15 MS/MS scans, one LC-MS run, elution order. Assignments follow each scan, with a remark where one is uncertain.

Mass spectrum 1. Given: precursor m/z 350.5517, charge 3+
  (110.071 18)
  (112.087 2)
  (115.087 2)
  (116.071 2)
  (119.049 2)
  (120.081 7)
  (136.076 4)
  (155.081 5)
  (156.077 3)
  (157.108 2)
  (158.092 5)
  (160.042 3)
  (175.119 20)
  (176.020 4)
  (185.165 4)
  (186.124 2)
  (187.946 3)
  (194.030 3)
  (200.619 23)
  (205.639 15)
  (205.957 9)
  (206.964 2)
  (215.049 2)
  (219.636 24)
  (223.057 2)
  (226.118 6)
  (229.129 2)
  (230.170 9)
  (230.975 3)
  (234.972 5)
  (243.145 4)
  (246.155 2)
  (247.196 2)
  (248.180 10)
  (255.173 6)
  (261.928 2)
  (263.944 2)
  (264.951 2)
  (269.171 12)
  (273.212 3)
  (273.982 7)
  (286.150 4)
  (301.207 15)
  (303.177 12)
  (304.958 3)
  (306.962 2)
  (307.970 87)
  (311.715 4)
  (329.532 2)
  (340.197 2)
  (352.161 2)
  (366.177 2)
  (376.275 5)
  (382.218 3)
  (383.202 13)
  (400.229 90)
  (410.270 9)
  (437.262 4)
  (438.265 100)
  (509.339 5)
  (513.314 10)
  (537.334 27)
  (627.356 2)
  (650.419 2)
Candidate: [+229.1629]-AHVLPGAR, confident
Fragment assignments:
- imm H, 110.071
- imm R-NH3, 112.087
- internal PG, 155.081
- y1-H2O, 157.108
- y1-NH3, 158.092
- y1, 175.119
- y4^2, 200.619
- b2^2, 219.636
- internal PGA, 226.118
- y2-NH3, 229.129
- cleaved tag, 230.170
- y2, 246.155
- b3^2, 269.171
- a1, 273.212
- y3-NH3, 286.150
- b1, 301.207
- y3, 303.177
- y4-H2O, 382.218
- y4-NH3, 383.202
- y4, 400.229
- a2, 410.270
- b2, 438.265
- a3, 509.339
- y5, 513.314
- b3, 537.334
- b4, 650.419

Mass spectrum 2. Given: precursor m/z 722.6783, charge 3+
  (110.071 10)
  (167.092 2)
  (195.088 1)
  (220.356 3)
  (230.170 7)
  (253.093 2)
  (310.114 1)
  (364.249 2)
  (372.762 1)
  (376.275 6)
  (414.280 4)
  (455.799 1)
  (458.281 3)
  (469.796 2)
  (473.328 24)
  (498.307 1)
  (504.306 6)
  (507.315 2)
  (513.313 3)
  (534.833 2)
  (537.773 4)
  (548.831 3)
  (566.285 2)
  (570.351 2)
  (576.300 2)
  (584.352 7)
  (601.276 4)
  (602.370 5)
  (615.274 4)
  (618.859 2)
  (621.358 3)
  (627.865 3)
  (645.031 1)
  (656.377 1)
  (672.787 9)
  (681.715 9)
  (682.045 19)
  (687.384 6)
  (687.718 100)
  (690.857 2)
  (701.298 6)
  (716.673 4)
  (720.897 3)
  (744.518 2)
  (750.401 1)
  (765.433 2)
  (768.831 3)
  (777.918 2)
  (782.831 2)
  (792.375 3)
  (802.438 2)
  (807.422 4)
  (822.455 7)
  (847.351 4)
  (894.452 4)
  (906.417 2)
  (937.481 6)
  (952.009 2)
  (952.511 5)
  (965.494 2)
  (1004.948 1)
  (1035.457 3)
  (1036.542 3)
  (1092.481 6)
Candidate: [+229.1629]-SMQSENEGHDGYEPK[+229.1629], confident
Fragment assignments:
- imm H, 110.071
- cleaved tag, 230.170
- internal GHD, 310.114
- y1, 376.275
- y2, 473.328
- y7^2, 537.773
- y8^2, 566.285
- b3, 576.300
- y3, 602.370
- b9^2, 615.274
- b10^2, 672.787
- b11^2, 701.298
- p-H2O^3, 716.673
- y4, 765.433
- b12^2, 782.831
- b5, 792.375
- y5, 822.455
- b13^2, 847.351
- b6, 906.417
- y6, 937.481
- b7, 1035.457
- b8, 1092.481

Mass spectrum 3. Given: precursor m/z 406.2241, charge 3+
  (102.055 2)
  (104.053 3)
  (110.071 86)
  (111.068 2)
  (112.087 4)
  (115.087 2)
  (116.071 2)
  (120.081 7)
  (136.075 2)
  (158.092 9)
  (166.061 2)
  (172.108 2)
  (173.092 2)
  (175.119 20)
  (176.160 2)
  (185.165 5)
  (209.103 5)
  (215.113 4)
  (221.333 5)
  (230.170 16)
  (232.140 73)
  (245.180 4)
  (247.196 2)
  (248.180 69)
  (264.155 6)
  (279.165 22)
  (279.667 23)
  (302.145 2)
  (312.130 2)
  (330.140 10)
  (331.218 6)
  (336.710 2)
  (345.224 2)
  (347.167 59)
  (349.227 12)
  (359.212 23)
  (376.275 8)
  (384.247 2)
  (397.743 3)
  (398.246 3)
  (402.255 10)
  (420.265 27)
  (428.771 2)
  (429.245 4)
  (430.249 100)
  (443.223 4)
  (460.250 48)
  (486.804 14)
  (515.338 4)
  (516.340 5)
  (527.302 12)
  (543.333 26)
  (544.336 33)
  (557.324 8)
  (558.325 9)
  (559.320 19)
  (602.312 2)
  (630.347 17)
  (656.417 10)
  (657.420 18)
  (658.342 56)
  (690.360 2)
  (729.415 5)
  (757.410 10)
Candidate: [+229.1629]-EAPMVIN[+0.9840]GR, confident
Fragment assignments:
- imm E, 102.055
- imm M, 104.053
- imm R-NH3, 112.087
- y1-NH3, 158.092
- y1, 175.119
- y2-NH3, 215.113
- cleaved tag, 230.170
- y2, 232.140
- y3-NH3, 330.140
- a1, 331.218
- y3, 347.167
- b1, 359.212
- a2, 402.255
- b2, 430.249
- y4-NH3, 443.223
- y4, 460.250
- b3, 527.302
- y5, 559.320
- a4, 630.347
- b4, 658.342
- y6, 690.360
- a5, 729.415
- b5, 757.410

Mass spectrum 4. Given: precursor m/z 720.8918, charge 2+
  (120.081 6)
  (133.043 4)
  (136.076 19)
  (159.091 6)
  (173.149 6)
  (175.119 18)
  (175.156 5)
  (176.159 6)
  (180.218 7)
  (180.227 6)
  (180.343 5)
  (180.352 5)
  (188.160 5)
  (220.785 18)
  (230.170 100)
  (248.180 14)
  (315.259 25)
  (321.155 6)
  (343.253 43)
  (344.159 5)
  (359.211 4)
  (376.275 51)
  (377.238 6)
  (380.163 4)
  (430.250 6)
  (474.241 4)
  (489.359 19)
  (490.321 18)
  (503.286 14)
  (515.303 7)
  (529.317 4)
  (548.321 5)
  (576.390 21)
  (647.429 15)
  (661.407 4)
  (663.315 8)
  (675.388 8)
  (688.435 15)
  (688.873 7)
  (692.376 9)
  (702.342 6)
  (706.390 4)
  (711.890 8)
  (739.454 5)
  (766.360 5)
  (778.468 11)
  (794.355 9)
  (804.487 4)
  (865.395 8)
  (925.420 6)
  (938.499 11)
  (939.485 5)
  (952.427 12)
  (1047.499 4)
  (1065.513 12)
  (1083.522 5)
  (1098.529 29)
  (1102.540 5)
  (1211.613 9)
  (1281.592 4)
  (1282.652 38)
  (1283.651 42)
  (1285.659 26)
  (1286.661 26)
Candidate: [+229.1629]-IC[+57.0215]C[+57.0215]MASLK[+229.1629], confident
Fragment assignments:
- imm C(cam), 133.043
- cleaved tag, 230.170
- a1, 315.259
- b1, 343.253
- y1, 376.275
- y2, 489.359
- b2, 503.286
- y3, 576.390
- y4, 647.429
- b3, 663.315
- p-H2O^2, 711.890
- a4, 766.360
- y5, 778.468
- b4, 794.355
- b5, 865.395
- y6, 938.499
- b6, 952.427
- b7-H2O, 1047.499
- b7, 1065.513
- y7, 1098.529

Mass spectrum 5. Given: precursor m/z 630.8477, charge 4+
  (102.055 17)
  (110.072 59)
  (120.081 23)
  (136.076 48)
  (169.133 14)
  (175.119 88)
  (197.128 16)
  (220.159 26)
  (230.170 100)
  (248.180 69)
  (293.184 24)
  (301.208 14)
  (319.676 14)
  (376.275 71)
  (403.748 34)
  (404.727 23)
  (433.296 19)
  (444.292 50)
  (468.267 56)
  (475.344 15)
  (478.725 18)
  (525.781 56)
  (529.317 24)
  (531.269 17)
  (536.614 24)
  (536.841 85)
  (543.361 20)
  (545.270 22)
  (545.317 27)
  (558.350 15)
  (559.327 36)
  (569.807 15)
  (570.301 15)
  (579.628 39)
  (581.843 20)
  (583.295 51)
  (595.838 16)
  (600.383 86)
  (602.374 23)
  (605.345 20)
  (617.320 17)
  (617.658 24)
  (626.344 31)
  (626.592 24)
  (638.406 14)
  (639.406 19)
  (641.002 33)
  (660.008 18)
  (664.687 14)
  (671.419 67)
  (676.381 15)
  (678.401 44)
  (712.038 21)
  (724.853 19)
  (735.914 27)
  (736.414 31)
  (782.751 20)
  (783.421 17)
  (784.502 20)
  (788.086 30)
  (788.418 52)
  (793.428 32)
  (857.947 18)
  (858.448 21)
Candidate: [+229.1629]-AVESVK[+229.1629]PADDDELAGVGIVR and a sodium ion in place of a proton (+21.982 Da), position not fixed by the fragments, probable
Fragment assignments:
- imm E, 102.055
- y1, 175.119
- cleaved tag, 230.170
- b1, 301.208
- y4, 444.292
- y9^2, 468.267
- y10^2, 525.781
- b3, 529.317
- b6^2, 536.841
- y5, 543.361
- y11^2, 583.295
- y6, 600.383
- p-H2O^4, 626.344
- p-NH3^4, 626.592
- y17^3, 664.687
- y7, 671.419
- b9^2, 678.401
- y14^2, 724.853
- b10^2, 735.914
- b10^2+i, 736.414
- y8, 784.502
- b11^2, 793.428

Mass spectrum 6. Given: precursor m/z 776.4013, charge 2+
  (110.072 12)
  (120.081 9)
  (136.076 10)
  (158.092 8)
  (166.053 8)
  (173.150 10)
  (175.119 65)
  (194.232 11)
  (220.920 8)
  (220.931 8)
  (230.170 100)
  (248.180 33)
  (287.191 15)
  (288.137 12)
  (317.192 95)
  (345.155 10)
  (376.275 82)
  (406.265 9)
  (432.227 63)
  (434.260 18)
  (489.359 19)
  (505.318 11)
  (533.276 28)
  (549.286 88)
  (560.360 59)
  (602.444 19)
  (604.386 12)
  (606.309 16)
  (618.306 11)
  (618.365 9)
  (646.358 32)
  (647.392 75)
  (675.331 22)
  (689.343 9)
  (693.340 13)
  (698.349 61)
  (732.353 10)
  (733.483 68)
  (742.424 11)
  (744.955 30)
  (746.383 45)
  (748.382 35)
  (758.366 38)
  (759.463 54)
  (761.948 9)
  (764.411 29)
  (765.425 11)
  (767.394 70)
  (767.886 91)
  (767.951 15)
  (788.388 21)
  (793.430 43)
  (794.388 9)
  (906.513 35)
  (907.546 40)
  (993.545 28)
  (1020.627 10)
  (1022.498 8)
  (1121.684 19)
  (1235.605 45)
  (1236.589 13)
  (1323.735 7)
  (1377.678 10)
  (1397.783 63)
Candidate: [+229.1629]-GINLDNLEDAAR and a sodium ion in place of a proton (+21.982 Da), position not fixed by the fragments, possible
Fragment assignments:
- y1-NH3, 158.092
- y1, 175.119
- cleaved tag, 230.170
- b1, 287.191
- y3, 317.192
- b5, 764.411
- p-H2O^2, 767.394
- p-NH3^2, 767.886
- y7, 788.388
- b9, 1235.605
- b11, 1377.678

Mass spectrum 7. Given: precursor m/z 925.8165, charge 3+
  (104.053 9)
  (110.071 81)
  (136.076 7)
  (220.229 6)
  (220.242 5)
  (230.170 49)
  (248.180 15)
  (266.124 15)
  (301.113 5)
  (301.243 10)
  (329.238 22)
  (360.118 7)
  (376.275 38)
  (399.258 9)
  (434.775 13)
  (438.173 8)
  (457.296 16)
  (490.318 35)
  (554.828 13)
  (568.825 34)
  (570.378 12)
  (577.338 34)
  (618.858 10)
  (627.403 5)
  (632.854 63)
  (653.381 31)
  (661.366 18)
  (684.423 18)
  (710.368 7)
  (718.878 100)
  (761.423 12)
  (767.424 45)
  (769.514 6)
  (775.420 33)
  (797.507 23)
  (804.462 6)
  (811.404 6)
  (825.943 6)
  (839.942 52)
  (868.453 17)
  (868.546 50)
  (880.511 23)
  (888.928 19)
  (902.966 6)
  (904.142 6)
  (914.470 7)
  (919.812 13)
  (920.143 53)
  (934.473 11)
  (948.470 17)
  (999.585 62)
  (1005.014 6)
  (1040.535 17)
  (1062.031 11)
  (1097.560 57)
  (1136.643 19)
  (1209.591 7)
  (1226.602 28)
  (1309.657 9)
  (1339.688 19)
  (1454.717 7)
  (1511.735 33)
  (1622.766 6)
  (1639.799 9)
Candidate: [+229.1629]-VQLGGIAMHQGDLEGC[+57.0215]LNYNK[+229.1629], confident
Fragment assignments:
- imm M, 104.053
- imm H, 110.071
- imm Y, 136.076
- cleaved tag, 230.170
- internal HQ, 266.124
- internal QGD, 301.113
- a1, 301.243
- b1, 329.238
- y1, 376.275
- internal HQGD, 438.173
- b2, 457.296
- y2, 490.318
- b9^2, 568.825
- b3, 570.378
- b4, 627.403
- b10^2, 632.854
- y3, 653.381
- b11^2, 661.366
- b5, 684.423
- b12-NH3^2, 710.368
- b12^2, 718.878
- y4, 767.424
- a6, 769.514
- b13^2, 775.420
- b6, 797.507
- b14^2, 839.942
- b15^2, 868.453
- b7, 868.546
- y5, 880.511
- y13^2, 888.928
- p-H2O^3, 919.812
- p-NH3^3, 920.143
- b16^2, 948.470
- b8, 999.585
- b17^2, 1005.014
- y6, 1040.535
- b18^2, 1062.031
- y7, 1097.560
- b9, 1136.643
- y8, 1226.602
- y9, 1339.688
- y10, 1454.717
- y11, 1511.735
- y12-NH3, 1622.766
- y12, 1639.799

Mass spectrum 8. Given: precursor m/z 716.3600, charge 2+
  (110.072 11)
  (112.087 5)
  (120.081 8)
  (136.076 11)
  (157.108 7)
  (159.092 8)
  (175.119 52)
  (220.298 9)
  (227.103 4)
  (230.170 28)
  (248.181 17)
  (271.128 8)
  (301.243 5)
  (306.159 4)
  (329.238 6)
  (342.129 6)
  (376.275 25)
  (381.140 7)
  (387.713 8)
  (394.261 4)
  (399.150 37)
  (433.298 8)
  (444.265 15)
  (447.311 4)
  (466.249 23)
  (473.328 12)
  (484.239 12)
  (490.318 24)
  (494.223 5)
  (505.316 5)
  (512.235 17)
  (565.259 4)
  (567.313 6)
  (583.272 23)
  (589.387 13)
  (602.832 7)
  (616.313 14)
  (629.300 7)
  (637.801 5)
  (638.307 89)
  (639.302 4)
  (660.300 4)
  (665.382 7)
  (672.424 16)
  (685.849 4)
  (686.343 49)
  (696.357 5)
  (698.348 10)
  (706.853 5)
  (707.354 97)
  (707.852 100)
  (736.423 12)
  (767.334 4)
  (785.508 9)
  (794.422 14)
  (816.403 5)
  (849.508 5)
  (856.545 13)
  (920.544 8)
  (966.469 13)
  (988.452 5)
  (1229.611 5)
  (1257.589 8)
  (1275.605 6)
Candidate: [+229.1629]-VDGDEFLVMR with a sodium ion in place of a proton (+21.982 Da); the site is not settled, probable
Fragment assignments:
- imm R-NH3, 112.087
- imm F, 120.081
- y1-H2O, 157.108
- y1, 175.119
- cleaved tag, 230.170
- a1, 301.243
- y2, 306.159
- b1, 329.238
- b2, 466.249
- y5, 665.382
- p-H2O^2, 707.354
- p-NH3^2, 707.852
- b5, 767.334
- y6, 794.422
- y8, 966.469
- a9, 1229.611
- b9, 1257.589

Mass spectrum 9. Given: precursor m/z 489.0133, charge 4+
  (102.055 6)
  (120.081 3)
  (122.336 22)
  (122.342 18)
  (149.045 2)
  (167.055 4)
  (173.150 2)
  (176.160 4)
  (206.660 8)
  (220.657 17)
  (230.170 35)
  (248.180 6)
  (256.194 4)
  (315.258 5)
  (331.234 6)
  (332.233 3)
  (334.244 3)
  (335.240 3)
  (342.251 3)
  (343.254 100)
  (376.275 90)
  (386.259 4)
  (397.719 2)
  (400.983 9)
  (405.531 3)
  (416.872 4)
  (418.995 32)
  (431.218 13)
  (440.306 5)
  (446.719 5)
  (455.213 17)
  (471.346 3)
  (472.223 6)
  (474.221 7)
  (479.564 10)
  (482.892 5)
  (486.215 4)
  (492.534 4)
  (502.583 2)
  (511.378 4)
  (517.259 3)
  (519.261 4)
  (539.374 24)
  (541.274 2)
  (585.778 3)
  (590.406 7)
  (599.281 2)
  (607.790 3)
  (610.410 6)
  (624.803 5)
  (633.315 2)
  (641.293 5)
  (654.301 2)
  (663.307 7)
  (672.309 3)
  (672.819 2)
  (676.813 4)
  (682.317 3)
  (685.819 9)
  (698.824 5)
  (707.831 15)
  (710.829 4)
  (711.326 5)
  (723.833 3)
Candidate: [+229.1629]-LPVAEDELNDTIK[+229.1629], carrying a calcium ion in place of two protons (+37.947 Da) at an undetermined site, probable
Fragment assignments:
- imm E, 102.055
- cleaved tag, 230.170
- a1, 315.258
- b1, 343.254
- y1, 376.275
- b2, 440.306
- y2-H2O, 471.346
- a3, 511.378
- b3, 539.374
- y7-H2O^2, 541.274
- y3, 590.406
- y8-NH3^2, 599.281
- y8^2, 607.790
- b4, 610.410
- y9-H2O^2, 663.307
- y9^2, 672.309
- y10-H2O^2, 698.824
- y10^2, 707.831

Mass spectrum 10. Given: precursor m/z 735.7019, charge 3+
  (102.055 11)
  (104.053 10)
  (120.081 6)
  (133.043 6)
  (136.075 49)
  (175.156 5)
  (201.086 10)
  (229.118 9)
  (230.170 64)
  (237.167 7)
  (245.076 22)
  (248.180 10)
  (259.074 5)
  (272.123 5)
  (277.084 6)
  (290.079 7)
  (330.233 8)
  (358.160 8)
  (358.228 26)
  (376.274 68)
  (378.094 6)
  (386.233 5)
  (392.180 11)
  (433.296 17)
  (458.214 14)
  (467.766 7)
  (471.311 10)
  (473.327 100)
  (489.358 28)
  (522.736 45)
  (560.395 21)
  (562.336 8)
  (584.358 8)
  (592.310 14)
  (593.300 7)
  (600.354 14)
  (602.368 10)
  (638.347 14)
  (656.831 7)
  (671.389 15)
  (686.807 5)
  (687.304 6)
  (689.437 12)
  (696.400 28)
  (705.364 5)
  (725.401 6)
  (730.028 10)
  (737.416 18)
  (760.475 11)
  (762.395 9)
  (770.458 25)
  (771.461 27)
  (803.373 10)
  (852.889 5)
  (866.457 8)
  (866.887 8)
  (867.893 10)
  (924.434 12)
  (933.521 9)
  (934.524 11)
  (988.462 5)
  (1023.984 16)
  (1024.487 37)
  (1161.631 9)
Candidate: [+229.1629]-QIEAVYLDEMC[+57.0215]EPK[+229.1629] with a sodium ion in place of a proton (+21.982 Da); the site is not settled, probable
Fragment assignments:
- imm E, 102.055
- imm M, 104.053
- imm C(cam), 133.043
- imm Y, 136.075
- internal EA, 201.086
- internal LD, 229.118
- cleaved tag, 230.170
- y2^2, 237.167
- internal C[+57.0215]E, 290.079
- a1, 330.233
- b1, 358.228
- y1, 376.274
- internal YLD, 392.180
- b2, 471.311
- y2, 473.327
- y6^2, 522.736
- y3-H2O, 584.358
- b3, 600.354
- y3, 602.368
- b4, 671.389
- p-NH3^3, 730.028
- y4, 762.395
- b5, 770.458
- y11^2, 803.373
- y12^2, 867.893
- y13^2, 924.434
- b6, 933.521
- b8, 1161.631

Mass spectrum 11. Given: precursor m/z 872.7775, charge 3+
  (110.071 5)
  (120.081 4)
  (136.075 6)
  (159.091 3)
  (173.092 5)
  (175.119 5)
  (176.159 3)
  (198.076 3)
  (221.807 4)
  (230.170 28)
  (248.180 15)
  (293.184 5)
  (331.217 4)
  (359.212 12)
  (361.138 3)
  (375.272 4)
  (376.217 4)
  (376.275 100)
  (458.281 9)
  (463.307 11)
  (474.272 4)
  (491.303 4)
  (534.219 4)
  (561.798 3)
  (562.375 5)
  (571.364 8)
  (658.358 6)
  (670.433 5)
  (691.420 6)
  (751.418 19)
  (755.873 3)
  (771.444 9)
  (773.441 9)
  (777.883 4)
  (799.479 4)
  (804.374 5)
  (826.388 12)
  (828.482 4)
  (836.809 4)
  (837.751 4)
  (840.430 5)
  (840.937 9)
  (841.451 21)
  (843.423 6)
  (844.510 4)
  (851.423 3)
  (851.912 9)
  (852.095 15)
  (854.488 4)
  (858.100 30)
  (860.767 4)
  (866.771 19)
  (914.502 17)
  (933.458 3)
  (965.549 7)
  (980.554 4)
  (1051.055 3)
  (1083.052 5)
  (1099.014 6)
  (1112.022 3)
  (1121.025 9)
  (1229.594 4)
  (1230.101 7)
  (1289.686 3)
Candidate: [+229.1629]-EVLVEDLNTGAQDTLPYDK[+229.1629] with a calcium ion in place of two protons (+37.947 Da) (unlocalised), probable
Fragment assignments:
- imm Y, 136.075
- cleaved tag, 230.170
- a1, 331.217
- b1, 359.212
- y1, 376.275
- b2, 458.281
- y2-NH3, 474.272
- y2, 491.303
- b3, 571.364
- b4, 670.433
- y4, 751.418
- b5, 799.479
- y13^2, 851.912
- p-H2O^3, 866.771
- b6, 914.502
- y6, 965.549

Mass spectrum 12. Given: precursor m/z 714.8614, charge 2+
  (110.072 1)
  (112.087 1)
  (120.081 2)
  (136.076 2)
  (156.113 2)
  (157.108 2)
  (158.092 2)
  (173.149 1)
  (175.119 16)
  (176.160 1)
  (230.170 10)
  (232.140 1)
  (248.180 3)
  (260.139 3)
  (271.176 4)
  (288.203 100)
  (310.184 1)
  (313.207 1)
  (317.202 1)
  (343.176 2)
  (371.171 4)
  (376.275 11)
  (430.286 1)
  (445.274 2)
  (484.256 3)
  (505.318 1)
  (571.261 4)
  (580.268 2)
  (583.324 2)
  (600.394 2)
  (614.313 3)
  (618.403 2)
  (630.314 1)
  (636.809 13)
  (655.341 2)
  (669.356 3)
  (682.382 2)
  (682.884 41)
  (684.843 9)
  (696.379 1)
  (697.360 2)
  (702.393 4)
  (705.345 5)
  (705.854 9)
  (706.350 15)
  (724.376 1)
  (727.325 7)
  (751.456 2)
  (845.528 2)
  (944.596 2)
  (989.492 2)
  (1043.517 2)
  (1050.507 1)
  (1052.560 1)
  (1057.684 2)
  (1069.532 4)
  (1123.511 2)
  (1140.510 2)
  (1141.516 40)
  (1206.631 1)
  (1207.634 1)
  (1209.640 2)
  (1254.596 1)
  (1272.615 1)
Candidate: [+229.1629]-SIC[+57.0215]DLWDLR with a sodium ion in place of a proton (+21.982 Da); the site is not settled, probable
Fragment assignments:
- imm R-NH3, 112.087
- y1-H2O, 157.108
- y1-NH3, 158.092
- y1, 175.119
- cleaved tag, 230.170
- y2-NH3, 271.176
- y2, 288.203
- b1, 317.202
- b2, 430.286
- y5, 702.393
- p-H2O^2, 705.854
- p-NH3^2, 706.350
- b4, 727.325
- b7-H2O, 1123.511
- b7, 1141.516
- b8, 1254.596

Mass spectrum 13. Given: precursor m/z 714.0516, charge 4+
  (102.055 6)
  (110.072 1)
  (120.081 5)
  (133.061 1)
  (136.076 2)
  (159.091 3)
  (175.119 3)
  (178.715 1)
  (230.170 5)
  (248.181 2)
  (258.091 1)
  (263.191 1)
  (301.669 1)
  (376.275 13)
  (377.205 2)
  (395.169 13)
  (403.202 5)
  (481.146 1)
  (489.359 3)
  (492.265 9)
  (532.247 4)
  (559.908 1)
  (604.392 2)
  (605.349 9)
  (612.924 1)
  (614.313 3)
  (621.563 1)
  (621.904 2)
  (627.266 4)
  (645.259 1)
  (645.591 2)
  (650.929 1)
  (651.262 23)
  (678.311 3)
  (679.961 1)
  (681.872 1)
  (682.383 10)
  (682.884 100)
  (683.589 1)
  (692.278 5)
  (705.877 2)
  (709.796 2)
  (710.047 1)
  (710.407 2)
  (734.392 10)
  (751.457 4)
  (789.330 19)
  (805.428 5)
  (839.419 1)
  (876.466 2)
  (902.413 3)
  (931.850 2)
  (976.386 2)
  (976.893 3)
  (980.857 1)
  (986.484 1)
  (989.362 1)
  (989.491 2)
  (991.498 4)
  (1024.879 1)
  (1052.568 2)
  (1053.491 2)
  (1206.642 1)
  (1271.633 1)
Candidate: [+229.1629]-FDIEAADTTQC[+57.0215]WMDIPC[+57.0215]EGGNR with a calcium ion in place of two protons (+37.947 Da) (unlocalised), probable
Fragment assignments:
- imm E, 102.055
- imm F, 120.081
- imm W, 159.091
- y1, 175.119
- cleaved tag, 230.170
- y7^2, 395.169
- y4, 403.202
- b2, 492.265
- y5, 532.247
- b3, 605.349
- y6, 692.278
- p-NH3^4, 709.796
- p-NH3^4+i, 710.047
- b4, 734.392
- y7, 789.330
- b5, 805.428
- b6, 876.466
- y8, 902.413
- y15^2, 931.850
- y16-NH3^2, 980.857
- y16^2, 989.362
- b7, 991.498
- y17^2, 1024.879

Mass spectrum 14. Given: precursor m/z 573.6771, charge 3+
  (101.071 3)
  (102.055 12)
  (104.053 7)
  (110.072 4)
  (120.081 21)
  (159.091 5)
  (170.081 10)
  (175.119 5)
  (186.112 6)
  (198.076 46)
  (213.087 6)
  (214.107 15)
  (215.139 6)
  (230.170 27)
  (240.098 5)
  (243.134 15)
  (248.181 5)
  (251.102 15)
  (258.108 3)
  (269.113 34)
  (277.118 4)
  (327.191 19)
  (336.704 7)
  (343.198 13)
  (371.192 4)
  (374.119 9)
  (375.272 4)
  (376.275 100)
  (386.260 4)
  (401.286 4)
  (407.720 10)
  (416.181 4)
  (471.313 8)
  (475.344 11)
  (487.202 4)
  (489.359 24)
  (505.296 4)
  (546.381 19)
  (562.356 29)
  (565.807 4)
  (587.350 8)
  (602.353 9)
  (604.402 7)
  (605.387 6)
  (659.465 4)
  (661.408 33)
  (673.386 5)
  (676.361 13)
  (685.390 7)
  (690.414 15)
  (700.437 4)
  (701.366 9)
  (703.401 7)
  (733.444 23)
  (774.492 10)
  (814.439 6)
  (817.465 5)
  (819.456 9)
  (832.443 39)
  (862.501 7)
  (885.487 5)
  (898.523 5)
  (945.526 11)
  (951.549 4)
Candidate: [+229.1629]-VAAMTEILN[+0.9840]GIK[+229.1629], probable
Fragment assignments:
- imm E, 102.055
- imm M, 104.053
- cleaved tag, 230.170
- y1, 376.275
- b3, 471.313
- y2, 489.359
- y3, 546.381
- b4, 602.353
- y4, 661.408
- b5-H2O, 685.390
- b5, 703.401
- y5, 774.492
- b6-H2O, 814.439
- b6, 832.443
- b7, 945.526

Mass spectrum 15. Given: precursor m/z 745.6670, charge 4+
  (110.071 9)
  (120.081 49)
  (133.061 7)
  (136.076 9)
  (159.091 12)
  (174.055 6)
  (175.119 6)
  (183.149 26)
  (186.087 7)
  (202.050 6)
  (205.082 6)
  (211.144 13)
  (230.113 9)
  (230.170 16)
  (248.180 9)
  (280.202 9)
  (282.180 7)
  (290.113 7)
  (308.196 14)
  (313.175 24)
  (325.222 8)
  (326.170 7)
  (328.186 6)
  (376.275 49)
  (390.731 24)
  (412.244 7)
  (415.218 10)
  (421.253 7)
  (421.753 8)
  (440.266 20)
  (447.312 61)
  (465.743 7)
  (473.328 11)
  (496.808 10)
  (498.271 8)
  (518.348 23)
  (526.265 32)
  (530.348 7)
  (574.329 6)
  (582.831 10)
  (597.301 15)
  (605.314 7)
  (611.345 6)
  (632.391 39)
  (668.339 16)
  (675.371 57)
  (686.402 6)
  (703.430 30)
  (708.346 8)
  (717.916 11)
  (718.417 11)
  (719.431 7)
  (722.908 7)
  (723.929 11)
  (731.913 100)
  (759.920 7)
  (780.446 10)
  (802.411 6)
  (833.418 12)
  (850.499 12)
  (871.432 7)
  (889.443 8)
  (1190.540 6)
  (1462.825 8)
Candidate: [+229.1629]-TIGAAHVIGDGQLPPIW[+31.9898]AAFANAAK[+229.1629], likely
Fragment assignments:
- imm H, 110.071
- imm F, 120.081
- imm W, 159.091
- internal LP-CO, 183.149
- internal GQ, 186.087
- internal LP, 211.144
- cleaved tag, 230.170
- internal W[+31.9898]A, 290.113
- internal LPP, 308.196
- y1, 376.275
- b6^2, 390.731
- internal AHVI, 421.253
- b7^2, 440.266
- y2, 447.312
- a3, 473.328
- b8^2, 496.808
- y3, 518.348
- internal PPIW[+31.9898], 526.265
- b10^2, 582.831
- internal PPIW[+31.9898]A, 597.301
- b11^2, 611.345
- y4, 632.391
- internal PPIW[+31.9898]AA, 668.339
- b12^2, 675.371
- y5-NH3, 686.402
- y5, 703.430
- b13-H2O^2, 722.908
- b13^2, 731.913
- y6, 850.499
- b13, 1462.825

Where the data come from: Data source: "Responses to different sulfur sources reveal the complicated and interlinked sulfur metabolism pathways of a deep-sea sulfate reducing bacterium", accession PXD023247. The biological material was derived from Oceanidesulfovibrio marinus. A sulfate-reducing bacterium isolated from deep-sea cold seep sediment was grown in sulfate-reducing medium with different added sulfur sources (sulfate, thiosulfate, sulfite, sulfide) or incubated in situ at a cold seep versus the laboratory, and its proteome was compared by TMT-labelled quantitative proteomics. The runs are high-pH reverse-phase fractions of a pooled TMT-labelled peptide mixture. Conditions of this sample: run type: fraction series; strain: CS1; material: cells. Protease for the digest: trypsin. Spectra from Q Exactive Plus, fragmentation method HCD.